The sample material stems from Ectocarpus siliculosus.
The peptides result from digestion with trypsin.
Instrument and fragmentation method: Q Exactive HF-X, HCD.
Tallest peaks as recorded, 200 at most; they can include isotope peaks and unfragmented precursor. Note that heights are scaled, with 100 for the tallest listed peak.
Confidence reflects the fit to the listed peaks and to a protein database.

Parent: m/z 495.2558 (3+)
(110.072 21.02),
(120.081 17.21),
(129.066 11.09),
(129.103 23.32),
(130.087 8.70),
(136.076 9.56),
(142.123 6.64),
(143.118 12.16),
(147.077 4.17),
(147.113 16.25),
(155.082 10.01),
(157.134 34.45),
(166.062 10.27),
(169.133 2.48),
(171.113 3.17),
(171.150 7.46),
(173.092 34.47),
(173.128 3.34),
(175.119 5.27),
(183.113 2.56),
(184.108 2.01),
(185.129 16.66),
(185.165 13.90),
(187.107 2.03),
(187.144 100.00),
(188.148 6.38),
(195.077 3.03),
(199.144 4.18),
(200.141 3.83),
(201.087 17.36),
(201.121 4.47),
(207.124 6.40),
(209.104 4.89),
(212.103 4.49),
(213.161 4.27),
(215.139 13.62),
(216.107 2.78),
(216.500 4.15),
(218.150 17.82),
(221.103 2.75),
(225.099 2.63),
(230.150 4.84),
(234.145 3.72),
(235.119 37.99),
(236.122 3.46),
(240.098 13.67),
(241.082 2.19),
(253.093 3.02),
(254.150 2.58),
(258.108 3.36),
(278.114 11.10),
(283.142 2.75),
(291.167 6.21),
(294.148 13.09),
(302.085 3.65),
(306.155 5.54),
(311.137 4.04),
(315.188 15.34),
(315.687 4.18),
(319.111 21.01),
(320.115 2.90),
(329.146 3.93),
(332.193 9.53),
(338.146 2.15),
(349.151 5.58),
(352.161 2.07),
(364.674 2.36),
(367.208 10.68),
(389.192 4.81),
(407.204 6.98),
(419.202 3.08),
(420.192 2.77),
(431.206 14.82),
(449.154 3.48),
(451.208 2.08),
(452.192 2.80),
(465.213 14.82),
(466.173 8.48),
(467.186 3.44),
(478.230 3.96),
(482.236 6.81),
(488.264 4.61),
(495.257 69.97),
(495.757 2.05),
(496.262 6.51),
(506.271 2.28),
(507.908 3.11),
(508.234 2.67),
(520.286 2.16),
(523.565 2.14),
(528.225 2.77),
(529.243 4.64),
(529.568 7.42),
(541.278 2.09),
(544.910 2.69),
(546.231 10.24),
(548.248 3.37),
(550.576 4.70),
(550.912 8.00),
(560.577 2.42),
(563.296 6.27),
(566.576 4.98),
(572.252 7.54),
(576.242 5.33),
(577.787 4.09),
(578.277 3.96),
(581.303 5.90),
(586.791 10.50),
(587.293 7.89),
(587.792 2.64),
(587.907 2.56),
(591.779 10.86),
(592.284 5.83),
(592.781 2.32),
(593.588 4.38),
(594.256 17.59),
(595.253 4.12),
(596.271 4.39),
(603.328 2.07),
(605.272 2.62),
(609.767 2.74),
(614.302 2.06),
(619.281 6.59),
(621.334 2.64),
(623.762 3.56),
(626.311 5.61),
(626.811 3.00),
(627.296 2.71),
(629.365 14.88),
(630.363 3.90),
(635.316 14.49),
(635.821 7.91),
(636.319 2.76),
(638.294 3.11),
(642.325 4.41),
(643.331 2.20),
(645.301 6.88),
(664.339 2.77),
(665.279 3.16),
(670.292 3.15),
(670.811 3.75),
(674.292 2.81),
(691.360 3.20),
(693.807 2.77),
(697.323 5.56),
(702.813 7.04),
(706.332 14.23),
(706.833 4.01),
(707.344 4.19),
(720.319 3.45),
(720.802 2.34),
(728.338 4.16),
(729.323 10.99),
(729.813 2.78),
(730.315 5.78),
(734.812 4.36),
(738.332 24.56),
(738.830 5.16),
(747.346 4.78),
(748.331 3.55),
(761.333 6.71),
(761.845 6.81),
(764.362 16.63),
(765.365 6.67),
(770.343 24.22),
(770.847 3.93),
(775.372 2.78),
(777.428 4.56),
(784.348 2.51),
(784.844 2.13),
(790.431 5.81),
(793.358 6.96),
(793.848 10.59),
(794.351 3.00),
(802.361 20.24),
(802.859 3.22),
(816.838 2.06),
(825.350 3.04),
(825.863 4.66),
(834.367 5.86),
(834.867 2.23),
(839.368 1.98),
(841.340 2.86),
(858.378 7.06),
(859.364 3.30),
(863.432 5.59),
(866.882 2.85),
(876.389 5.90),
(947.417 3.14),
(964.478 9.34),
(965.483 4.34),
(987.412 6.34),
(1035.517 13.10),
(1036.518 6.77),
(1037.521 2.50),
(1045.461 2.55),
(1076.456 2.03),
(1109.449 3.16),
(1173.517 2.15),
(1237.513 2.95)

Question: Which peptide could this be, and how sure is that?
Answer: TIPHATVGIEC(+71.04)GSK
Conf.: 90%

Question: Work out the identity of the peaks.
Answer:
- 110.072: imm(H)
- 129.103: y_1-H2O
- 130.087: y_1-NH3
- 147.113: y_1
- 187.144: a_2
- 188.148: a_2 isotope
- 215.139: b_2
- 234.145: y_2
- 291.167: y_3
- 306.155: int PHA
- 407.204: int PHAT
- 465.213: y_4
- 495.257: parent+++
- 506.271: int PHATV
- 520.286: b_5
- 563.296: int PHATVG
- 576.242: y_5-H2O
- 577.787: y_11-H2O++
- 578.277: y_11-NH3++
- 586.791: y_11++
- 587.293: y_11++ isotope
- 587.792: y_11++ 2nd isotope
- 594.256: y_5
- 603.328: b_6-H2O
- 621.334: b_6
- 626.311: y_12-H2O++
- 626.811: y_12-H2O++ isotope
- 635.316: y_12++
- 635.821: y_12++ isotope
- 636.319: y_12++ 2nd isotope
- 707.344: y_6
- 764.362: y_7
- 765.365: y_7 isotope
- 777.428: b_8
- 863.432: y_8
- 964.478: y_9
- 965.483: y_9 isotope
- 1035.517: y_10
- 1036.518: y_10 isotope
- 1037.521: y_10 2nd isotope

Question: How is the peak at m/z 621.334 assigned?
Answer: The ion b_6 gives the peak at m/z 621.334; it corresponds to the first 6 residues (TIPHAT), charge 1+.